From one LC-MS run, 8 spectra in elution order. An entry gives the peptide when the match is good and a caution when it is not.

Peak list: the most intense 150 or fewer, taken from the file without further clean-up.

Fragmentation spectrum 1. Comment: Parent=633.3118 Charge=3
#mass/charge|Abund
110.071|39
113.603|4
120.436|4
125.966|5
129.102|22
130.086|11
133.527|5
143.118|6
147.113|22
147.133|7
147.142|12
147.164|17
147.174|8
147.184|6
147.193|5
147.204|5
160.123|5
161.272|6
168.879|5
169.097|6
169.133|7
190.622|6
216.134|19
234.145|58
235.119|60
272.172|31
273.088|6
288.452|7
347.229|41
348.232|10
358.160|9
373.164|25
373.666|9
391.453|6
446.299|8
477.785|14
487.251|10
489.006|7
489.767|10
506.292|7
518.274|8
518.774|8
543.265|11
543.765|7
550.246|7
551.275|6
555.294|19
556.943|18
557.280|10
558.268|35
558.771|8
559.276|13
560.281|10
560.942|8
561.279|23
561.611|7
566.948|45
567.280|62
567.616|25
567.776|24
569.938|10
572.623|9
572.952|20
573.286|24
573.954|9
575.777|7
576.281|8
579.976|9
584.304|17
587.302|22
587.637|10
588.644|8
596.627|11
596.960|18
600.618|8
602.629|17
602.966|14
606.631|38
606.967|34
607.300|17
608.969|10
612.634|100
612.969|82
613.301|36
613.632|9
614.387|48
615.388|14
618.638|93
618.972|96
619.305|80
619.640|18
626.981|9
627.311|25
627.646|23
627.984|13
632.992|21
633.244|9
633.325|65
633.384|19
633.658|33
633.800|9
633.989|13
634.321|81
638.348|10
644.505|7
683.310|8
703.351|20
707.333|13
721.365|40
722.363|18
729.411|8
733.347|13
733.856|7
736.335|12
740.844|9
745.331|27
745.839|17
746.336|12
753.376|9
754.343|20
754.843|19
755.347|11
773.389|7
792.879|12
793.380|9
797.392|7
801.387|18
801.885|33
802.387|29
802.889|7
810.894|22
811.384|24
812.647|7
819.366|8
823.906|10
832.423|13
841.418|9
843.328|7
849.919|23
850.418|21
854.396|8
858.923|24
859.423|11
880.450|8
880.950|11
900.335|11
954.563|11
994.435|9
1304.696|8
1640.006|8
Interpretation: HPPVESGDTPKDPAVISK with an aluminium ion in place of three protons (+23.958 Da); the site is not settled - 90%
Marked peaks: 147.11 = y1; 234.15 = y2; 347.23 = y3; 446.30 = y4; 614.39 = y6; 729.41 = y7; 954.56 = y9; 477.79 = y9^2+; 235.12 = b2; 843.33 = b8; 129.10 = y1-18; 130.09 = y1-17; 216.13 = y2-18; 627.31 = p-18^3+; 110.07 = imm. H; 348.23 = y3 iso1; 615.39 = y6 iso1; 627.65 = p-18^3+ iso1; 627.98 = p-18^3+ iso2

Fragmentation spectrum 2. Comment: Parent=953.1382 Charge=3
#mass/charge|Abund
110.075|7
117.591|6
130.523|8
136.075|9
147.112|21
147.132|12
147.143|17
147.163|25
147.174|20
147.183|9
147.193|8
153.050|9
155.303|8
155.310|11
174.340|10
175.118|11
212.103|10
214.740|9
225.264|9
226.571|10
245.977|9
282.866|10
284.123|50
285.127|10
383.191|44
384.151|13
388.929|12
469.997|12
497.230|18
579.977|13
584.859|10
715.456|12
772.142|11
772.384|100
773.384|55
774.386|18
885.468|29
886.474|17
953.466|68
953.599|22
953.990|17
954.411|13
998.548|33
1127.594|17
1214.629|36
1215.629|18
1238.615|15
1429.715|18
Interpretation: DPAVISKSPSMAQDSGASELLPNGDLEK via the M+1 peak - 90%
Marked peaks: 147.11 = y1; 772.38 = y7; 885.47 = y8; 998.55 = y9; 1127.59 = y10; 1214.63 = y11; 1429.72 = y14; 284.12 = b3; 383.19 = b4; 212.10 = PN internal; 384.15 = PNGD internal; 285.13 = b3 iso1; 773.38 = y7 iso1; 774.39 = y7 iso2; 886.47 = y8 iso1; 1215.63 = y11 iso1

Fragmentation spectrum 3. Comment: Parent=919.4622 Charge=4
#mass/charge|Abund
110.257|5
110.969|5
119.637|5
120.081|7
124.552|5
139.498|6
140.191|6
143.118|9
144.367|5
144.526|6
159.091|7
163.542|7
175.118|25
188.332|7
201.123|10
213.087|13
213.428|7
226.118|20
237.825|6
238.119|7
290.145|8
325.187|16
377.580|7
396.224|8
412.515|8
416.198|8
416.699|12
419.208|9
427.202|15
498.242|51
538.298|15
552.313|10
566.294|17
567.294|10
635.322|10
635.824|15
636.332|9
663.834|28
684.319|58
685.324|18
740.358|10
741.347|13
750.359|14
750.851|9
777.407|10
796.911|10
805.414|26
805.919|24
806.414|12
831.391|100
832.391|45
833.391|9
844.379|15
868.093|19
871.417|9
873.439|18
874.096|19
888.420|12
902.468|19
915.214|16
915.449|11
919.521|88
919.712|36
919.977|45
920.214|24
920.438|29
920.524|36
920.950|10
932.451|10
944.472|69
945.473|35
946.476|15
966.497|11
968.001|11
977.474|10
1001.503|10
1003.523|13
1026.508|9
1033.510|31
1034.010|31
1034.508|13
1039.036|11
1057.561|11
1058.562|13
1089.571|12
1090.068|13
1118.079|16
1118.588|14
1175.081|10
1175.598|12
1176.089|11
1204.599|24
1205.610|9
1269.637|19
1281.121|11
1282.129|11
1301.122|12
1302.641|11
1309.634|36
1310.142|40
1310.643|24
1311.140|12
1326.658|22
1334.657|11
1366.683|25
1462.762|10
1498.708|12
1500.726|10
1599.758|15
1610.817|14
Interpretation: VTVEHPDK(+57.02)LEEKFPQVAATGDGPDIIFWAHDR - 45%; else VTVEHPD(+57.02)KLEEKFPQVAATGDGPDIIFWAHDR - 15%; else VTVEHPDKLEE(+57.02)KFPQVAATGDGPDIIFWAHDR - 5%; else VTVEHPDKLE(+57.02)EKFPQVAATGDGPDIIFWAHDR - 5%
The doubt is over which residue is modified.
Marked peaks, assuming the first: 175.12 = y1; 290.15 = y2; 427.20 = y3; 498.24 = y4; 684.32 = y5; 831.39 = y6; 416.20 = y6^2+; 944.47 = y7; 1057.56 = y8; 1269.64 = y10; 635.32 = y10^2+; 1326.66 = y11; 663.83 = y11^2+; 1498.71 = y13; 1599.76 = y14; 871.42 = y16^2+; 1033.51 = y19^2+; 966.50 = y25^3+; 201.12 = b2; 566.29 = b5; 1334.66 = b11; 1462.76 = b12; 805.41 = b13^2+; 1175.08 = b21^2+; 1309.63 = b24^2+; 873.44 = b24^3+; 741.35 = y13-17^2+; 1058.56 = b9-18; 796.91 = b13-17^2+; 1301.12 = b24-17^2+; 538.30 = a5; 915.21 = p-17^4+; 213.09 = PD internal; 226.12 = PQ internal; 325.19 = PQV internal; 396.22 = PQVA internal; 120.08 = imm. F; 159.09 = imm. W; 567.29 = b5 iso1; 635.82 = y10^2+ iso1; 685.32 = y5 iso1; 805.92 = b13^2+ iso1; 806.41 = b13^2+ iso2; 832.39 = y6 iso1; 833.39 = y6 iso2; 945.47 = y7 iso1; 946.48 = y7 iso2; 1034.01 = y19^2+ iso1; 1034.51 = y19^2+ iso2; 1310.14 = b24^2+ iso1; 1310.64 = b24^2+ iso2; 1311.14 = b24^2+ iso3

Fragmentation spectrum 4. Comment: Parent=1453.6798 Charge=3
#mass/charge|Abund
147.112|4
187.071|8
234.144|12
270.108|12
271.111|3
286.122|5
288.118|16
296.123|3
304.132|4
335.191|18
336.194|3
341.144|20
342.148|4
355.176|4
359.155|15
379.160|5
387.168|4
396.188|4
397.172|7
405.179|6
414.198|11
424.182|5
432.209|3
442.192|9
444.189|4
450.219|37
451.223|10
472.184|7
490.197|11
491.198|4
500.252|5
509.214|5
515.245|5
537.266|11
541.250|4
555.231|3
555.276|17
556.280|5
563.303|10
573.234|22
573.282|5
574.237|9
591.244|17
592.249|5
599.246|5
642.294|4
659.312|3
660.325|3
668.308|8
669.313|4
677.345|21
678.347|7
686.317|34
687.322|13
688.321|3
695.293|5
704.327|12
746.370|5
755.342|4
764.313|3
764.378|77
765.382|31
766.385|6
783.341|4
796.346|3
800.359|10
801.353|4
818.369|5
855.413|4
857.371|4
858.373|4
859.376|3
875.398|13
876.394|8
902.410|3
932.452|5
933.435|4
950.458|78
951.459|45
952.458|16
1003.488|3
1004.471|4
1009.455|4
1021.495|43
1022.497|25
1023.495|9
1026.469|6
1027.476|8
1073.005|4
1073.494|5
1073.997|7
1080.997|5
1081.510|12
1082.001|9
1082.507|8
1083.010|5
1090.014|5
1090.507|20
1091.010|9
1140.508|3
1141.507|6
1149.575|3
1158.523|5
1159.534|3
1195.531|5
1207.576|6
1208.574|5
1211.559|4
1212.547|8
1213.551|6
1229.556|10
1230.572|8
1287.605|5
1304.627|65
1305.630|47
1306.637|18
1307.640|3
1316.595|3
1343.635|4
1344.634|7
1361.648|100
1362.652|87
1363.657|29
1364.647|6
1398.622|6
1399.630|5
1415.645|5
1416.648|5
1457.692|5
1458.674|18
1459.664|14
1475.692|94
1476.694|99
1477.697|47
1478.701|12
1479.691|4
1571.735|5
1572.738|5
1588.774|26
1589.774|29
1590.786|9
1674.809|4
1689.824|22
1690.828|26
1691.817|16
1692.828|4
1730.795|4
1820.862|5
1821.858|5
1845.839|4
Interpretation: NKHM(+15.99)NADTDYSIAEAAFNK(+42.01)GETAMTINGPWAWSNIDTSK via the M+1 peak - 85%
Marked peaks: 147.11 = y1; 234.14 = y2; 335.19 = y3; 450.22 = y4; 563.30 = y5; 677.35 = y6; 764.38 = y7; 950.46 = y8; 1021.50 = y9; 1207.58 = y10; 1304.63 = y11; 1361.65 = y12; 1475.69 = y13; 1588.77 = y14; 1689.82 = y15; 1820.86 = y16; 1090.01 = y20^2+; 1476.69 = y27^2+; 432.21 = y4-18; 660.33 = y6-17; 746.37 = y7-18; 932.45 = y8-18; 933.44 = y8-17; 1003.49 = y9-18; 1004.47 = y9-17; 1287.61 = y11-17; 1343.64 = y12-18; 1457.69 = y13-18; 1458.67 = y13-17; 1571.74 = y14-17; 1081.00 = y20-18^2+; 695.29 = b6-17; 187.07 = AD internal; 270.11 = ADT-18 internal; 286.12 = TAM-18 internal; 288.12 = ADT internal; 304.13 = TAM internal; 355.18 = PWA internal; 359.16 = GETA internal; 405.18 = TAMT internal; 271.11 = ADT-18 internal iso1; 336.19 = y3 iso1; 451.22 = y4 iso1; 678.35 = y6 iso1; 765.38 = y7 iso1; 766.39 = y7 iso2; 951.46 = y8 iso1; 952.46 = y8 iso2; 1022.50 = y9 iso1; 1023.50 = y9 iso2; 1090.51 = y20^2+ iso1; 1091.01 = y20^2+ iso2; 1208.57 = y10 iso1; 1305.63 = y11 iso1; 1306.64 = y11 iso2; 1307.64 = y11 iso3; 1344.63 = y12-18 iso1; 1362.65 = y12 iso1; 1363.66 = y12 iso2; 1572.74 = y14-17 iso1; 1589.77 = y14 iso1; 1590.79 = y14 iso2; 1690.83 = y15 iso1; 1691.82 = y15 iso2; 1692.83 = y15 iso3; 1821.86 = y16 iso1

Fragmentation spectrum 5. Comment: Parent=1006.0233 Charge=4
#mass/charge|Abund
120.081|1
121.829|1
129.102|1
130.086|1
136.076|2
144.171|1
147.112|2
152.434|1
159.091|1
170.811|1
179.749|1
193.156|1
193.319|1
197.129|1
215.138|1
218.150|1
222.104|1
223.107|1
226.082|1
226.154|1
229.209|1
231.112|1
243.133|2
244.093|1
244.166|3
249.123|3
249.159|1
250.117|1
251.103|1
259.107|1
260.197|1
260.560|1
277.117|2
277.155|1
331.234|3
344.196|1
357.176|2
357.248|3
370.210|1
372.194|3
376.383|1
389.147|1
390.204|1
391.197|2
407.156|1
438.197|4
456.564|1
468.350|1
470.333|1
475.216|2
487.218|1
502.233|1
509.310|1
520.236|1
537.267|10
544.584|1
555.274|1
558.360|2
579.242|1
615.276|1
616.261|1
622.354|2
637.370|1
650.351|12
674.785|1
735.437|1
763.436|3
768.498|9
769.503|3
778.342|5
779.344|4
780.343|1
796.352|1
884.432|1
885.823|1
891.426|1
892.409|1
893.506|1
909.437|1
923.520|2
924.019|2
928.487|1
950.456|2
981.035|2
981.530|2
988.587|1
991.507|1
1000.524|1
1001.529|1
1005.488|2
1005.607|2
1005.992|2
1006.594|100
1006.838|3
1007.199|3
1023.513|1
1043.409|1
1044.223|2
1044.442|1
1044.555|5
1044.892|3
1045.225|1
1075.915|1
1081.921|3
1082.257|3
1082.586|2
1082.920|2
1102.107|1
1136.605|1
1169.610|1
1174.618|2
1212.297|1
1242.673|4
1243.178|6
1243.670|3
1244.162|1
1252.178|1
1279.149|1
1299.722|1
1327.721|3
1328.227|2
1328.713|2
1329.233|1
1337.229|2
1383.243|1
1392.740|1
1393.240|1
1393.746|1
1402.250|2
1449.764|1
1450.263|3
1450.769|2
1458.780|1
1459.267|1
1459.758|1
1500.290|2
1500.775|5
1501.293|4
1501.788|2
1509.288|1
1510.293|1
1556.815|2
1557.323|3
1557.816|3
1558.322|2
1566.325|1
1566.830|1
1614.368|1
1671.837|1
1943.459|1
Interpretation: EFLENYLLTDEGLE(-18.01)AVNKDKPLGAVALKSYEEELAK - 35%
Marked peaks: 147.11 = y1; 218.15 = y2; 331.23 = y3; 923.52 = y17^2+; 981.04 = y18^2+; 1102.11 = y20^2+; 1242.67 = y23^2+; 1327.72 = y25^2+; 928.49 = y26^3+; 1449.76 = y27^2+; 1500.29 = y28^2+; 1000.52 = y28^3+; 1556.82 = y29^2+; 1075.92 = y30^3+; 277.12 = b2; 390.20 = b3; 796.35 = b6; 909.44 = b7; 129.10 = y1-18; 130.09 = y1-17; 950.46 = y8-18; 1383.24 = y26-18^2+; 259.11 = b2-18; 372.19 = b3-18; 615.28 = b5-18; 616.26 = b5-17; 778.34 = b6-18; 891.43 = b7-18; 892.41 = b7-17; 249.12 = a2; 357.18 = LEN internal; 389.15 = ENY-18 internal; 391.20 = NYL internal; 407.16 = ENY internal; 509.31 = PLGAVA internal; 120.08 = imm. F; 136.08 = imm. Y; 779.34 = b6-18 iso1; 780.34 = b6-18 iso2; 924.02 = y17^2+ iso1; 981.53 = y18^2+ iso1; 1243.18 = y23^2+ iso1; 1243.67 = y23^2+ iso2; 1244.16 = y23^2+ iso3; 1328.23 = y25^2+ iso1; 1450.26 = y27^2+ iso1; 1450.77 = y27^2+ iso2; 1557.32 = y29^2+ iso1; 1557.82 = y29^2+ iso2; 1558.32 = y29^2+ iso3

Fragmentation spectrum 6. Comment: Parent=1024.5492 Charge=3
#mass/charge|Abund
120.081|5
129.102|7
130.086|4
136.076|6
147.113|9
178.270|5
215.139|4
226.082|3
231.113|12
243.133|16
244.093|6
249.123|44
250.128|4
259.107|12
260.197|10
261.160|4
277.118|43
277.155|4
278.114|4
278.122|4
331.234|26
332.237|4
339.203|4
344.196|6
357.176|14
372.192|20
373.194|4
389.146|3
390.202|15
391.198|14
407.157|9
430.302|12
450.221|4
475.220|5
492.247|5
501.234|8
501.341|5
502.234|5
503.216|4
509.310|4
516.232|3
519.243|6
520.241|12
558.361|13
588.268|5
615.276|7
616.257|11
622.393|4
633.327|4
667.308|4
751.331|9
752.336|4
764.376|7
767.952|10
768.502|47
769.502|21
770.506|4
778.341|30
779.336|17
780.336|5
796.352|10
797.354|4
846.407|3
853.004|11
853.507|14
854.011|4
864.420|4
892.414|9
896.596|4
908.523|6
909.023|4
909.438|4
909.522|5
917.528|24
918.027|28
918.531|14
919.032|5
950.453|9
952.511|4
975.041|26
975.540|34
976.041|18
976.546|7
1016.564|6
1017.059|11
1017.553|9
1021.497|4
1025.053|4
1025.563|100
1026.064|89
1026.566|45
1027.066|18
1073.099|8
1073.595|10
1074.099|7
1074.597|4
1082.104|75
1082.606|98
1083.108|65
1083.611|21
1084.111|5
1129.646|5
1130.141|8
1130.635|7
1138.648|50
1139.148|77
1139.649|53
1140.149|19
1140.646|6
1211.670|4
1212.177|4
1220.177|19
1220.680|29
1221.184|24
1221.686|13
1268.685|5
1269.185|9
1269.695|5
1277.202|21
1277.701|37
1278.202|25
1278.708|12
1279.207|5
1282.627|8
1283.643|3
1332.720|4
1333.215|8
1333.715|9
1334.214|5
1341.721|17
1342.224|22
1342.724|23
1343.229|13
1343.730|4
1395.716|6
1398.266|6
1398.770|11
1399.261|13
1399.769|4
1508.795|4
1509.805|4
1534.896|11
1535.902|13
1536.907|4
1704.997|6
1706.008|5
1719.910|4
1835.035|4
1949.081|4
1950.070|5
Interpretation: EFLENYLLTDEGLE(-18.01)AVNKDKPLGAVALK - 45%; else EFLENYLLTDEGLEAVNKD(-18.01)KPLGAVALK - 40%
The doubt is over which residue is modified.
Marked peaks, assuming the first: 147.11 = y1; 260.20 = y2; 331.23 = y3; 430.30 = y4; 501.34 = y5; 558.36 = y6; 768.50 = y8; 896.60 = y9; 1534.90 = y15; 767.95 = y15^2+; 1705.00 = y17; 853.00 = y17^2+; 917.53 = y18^2+; 1949.08 = y19; 975.04 = y19^2+; 1082.10 = y21^2+; 1138.65 = y22^2+; 1220.18 = y23^2+; 1277.20 = y24^2+; 1341.72 = y25^2+; 1398.27 = y26^2+; 277.12 = b2; 390.20 = b3; 519.24 = b4; 796.35 = b6; 909.44 = b7; 129.10 = y1-18; 130.09 = y1-17; 908.52 = y18-18^2+; 1016.56 = y20-18^2+; 1017.06 = y20-17^2+; 1073.10 = y21-18^2+; 1129.65 = y22-18^2+; 1130.14 = y22-17^2+; 1211.67 = y23-17^2+; 1268.69 = y24-17^2+; 1332.72 = y25-18^2+; 1333.22 = y25-17^2+; 259.11 = b2-18; 372.19 = b3-18; 501.23 = b4-18; 615.28 = b5-18; 616.26 = b5-17; 778.34 = b6-18; 892.41 = b7-17; 249.12 = a2; 215.14 = LT internal; 226.08 = EN-18 internal; 243.13 = LE internal; 244.09 = EN internal; 261.16 = FL internal; 277.16 = YL internal; 278.11 = NY internal; 339.20 = PLGA internal; 357.18 = LEN internal; 389.15 = ENY-18 internal; 391.20 = NYL internal; 407.16 = ENY internal; 509.31 = PLGAVA internal; 520.24 = LENY internal; 120.08 = imm. F; 136.08 = imm. Y; 250.13 = a2 iso1; 278.12 = b2 iso1; 332.24 = y3 iso1; 373.19 = b3-18 iso1; 502.23 = b4-18 iso1; 769.50 = y8 iso1; 770.51 = y8 iso2; 797.35 = b6 iso1; 853.51 = y17^2+ iso1; 854.01 = y17^2+ iso2; 909.02 = y18-18^2+ iso1; 909.52 = y18-18^2+ iso2; 918.03 = y18^2+ iso1; 918.53 = y18^2+ iso2; 919.03 = y18^2+ iso3; 975.54 = y19^2+ iso1; 976.04 = y19^2+ iso2; 976.55 = y19^2+ iso3; 1017.55 = y20-17^2+ iso1; 1073.60 = y21-18^2+ iso1; 1074.10 = y21-18^2+ iso2; 1074.60 = y21-18^2+ iso3; 1082.61 = y21^2+ iso1; 1083.11 = y21^2+ iso2; 1083.61 = y21^2+ iso3; 1130.64 = y22-17^2+ iso1; 1139.15 = y22^2+ iso1; 1139.65 = y22^2+ iso2; 1140.15 = y22^2+ iso3; 1212.18 = y23-17^2+ iso1; 1220.68 = y23^2+ iso1; 1221.18 = y23^2+ iso2; 1221.69 = y23^2+ iso3; 1269.19 = y24-17^2+ iso1; 1269.70 = y24-17^2+ iso2; 1277.70 = y24^2+ iso1; 1278.20 = y24^2+ iso2; 1278.71 = y24^2+ iso3; 1333.72 = y25-17^2+ iso1; 1334.21 = y25-17^2+ iso2; 1342.22 = y25^2+ iso1; 1342.72 = y25^2+ iso2; 1343.23 = y25^2+ iso3; 1398.77 = y26^2+ iso1; 1399.26 = y26^2+ iso2; 1399.77 = y26^2+ iso3; 1535.90 = y15 iso1; 1536.91 = y15 iso2; 1706.01 = y17 iso1; 1950.07 = y19 iso1

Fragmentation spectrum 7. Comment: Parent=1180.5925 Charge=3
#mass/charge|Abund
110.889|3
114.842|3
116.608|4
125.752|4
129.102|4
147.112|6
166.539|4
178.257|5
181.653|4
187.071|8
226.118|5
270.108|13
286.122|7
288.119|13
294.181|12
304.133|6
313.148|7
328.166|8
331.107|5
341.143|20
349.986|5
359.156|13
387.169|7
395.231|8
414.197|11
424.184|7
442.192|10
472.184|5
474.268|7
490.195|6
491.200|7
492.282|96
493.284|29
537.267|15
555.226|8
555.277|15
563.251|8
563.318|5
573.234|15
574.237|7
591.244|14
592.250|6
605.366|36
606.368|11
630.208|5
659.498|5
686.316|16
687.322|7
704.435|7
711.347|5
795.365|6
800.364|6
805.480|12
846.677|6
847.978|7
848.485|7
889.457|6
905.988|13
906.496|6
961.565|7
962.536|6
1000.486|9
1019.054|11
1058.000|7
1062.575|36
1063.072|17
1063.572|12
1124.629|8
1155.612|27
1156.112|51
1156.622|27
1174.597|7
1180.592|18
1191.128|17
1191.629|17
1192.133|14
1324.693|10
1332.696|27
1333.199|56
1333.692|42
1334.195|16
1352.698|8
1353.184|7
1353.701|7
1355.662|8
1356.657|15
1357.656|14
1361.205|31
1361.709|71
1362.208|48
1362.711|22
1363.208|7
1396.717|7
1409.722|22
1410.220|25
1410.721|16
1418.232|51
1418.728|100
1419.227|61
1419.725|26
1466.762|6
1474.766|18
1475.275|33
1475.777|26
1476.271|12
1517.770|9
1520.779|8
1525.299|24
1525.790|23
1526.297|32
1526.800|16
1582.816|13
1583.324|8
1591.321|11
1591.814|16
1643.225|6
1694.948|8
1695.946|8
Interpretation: not identified

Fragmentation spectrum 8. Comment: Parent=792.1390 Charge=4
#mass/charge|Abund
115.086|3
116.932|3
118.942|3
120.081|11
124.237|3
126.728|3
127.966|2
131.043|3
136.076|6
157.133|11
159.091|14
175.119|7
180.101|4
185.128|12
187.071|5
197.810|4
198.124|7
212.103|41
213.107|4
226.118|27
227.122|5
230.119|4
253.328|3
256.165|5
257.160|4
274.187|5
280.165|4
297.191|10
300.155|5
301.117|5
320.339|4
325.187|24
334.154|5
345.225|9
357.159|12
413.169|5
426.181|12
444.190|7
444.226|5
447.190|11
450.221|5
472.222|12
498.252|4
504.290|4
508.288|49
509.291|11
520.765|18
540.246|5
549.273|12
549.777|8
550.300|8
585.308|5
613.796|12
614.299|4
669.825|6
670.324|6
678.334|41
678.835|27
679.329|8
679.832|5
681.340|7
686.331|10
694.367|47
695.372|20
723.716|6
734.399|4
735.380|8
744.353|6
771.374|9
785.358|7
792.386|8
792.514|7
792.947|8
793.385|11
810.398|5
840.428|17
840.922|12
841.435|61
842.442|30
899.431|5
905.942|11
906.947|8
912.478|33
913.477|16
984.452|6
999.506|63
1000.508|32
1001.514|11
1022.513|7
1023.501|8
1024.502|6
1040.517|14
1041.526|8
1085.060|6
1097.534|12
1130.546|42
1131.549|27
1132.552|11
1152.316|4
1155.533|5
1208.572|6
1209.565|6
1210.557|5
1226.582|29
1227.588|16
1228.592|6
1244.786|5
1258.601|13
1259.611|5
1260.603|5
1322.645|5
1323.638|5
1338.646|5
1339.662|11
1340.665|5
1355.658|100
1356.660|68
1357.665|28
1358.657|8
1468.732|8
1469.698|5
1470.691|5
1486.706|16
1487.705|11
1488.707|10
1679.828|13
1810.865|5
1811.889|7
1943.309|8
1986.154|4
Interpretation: IAATME(-18.01)NAQKGEIM(+15.99)PNIPQMSAFWYAVR - 45%; else IAAT(-18.01)MENAQKGEIM(+15.99)PNIPQMSAFWYAVR - 35%
The doubt is over which residue is modified.
Marked peaks, assuming the first: 175.12 = y1; 274.19 = y2; 345.23 = y3; 508.29 = y4; 694.37 = y5; 841.44 = y6; 912.48 = y7; 999.51 = y8; 1130.55 = y9; 1258.60 = y10; 1355.66 = y11; 678.33 = y11^2+; 1468.73 = y12; 1679.83 = y14; 840.43 = y14^2+; 185.13 = b2; 256.17 = b3; 1040.52 = b10; 520.77 = b10^2+; 1097.53 = b11; 549.27 = b11^2+; 1226.58 = b12; 613.80 = b12^2+; 1339.66 = b13; 1486.71 = b14; 1810.87 = b17; 905.94 = b17^2+; 257.16 = y2-17; 1338.65 = y11-17; 669.83 = y11-17^2+; 1022.51 = b10-18; 1023.50 = b10-17; 1208.57 = b12-18; 1209.57 = b12-17; 1322.65 = b13-17; 157.13 = a2; 187.07 = GE internal; 198.12 = PQ-28 internal; 212.10 = PN internal; 226.12 = PQ internal; 300.16 = GEI internal; 325.19 = PNI internal; 334.15 = FW internal; 357.16 = PQM internal; 444.19 = PQMS internal; 447.19 = GEIM(+15.99) internal; 472.22 = IM(+15.99)PN internal; 550.30 = PNIPQ internal; 681.34 = PNIPQM internal; 120.08 = imm. F; 136.08 = imm. Y; 159.09 = imm. W; 213.11 = PN internal iso1; 227.12 = PQ internal iso1; 509.29 = y4 iso1; 549.78 = b11^2+ iso1; 614.30 = b12^2+ iso1; 670.32 = y11-17^2+ iso1; 678.84 = y11^2+ iso1; 695.37 = y5 iso1; 842.44 = y6 iso1; 913.48 = y7 iso1; 1000.51 = y8 iso1; 1001.51 = y8 iso2; 1024.50 = b10-17 iso1; 1041.53 = b10 iso1; 1131.55 = y9 iso1; 1132.55 = y9 iso2; 1227.59 = b12 iso1; 1228.59 = b12 iso2; 1259.61 = y10 iso1; 1260.60 = y10 iso2; 1323.64 = b13-17 iso1; 1340.67 = b13 iso1; 1356.66 = y11 iso1; 1357.67 = y11 iso2; 1358.66 = y11 iso3; 1487.71 = b14 iso1; 1488.71 = b14 iso2

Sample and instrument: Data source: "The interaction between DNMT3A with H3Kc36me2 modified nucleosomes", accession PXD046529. The biological material was derived from Homo sapiens. Sample details: material: recombinant DNMT3A1 (1-427) in complex with H3Kc36me2 nucleosomes; treatment: EDC/sulfo-NHS cross-linking; extract: gel bands above DNMT3A1 1-427, tryptic digest. Proteolytic enzyme: trypsin. These spectra were measured on Orbitrap Fusion Lumos.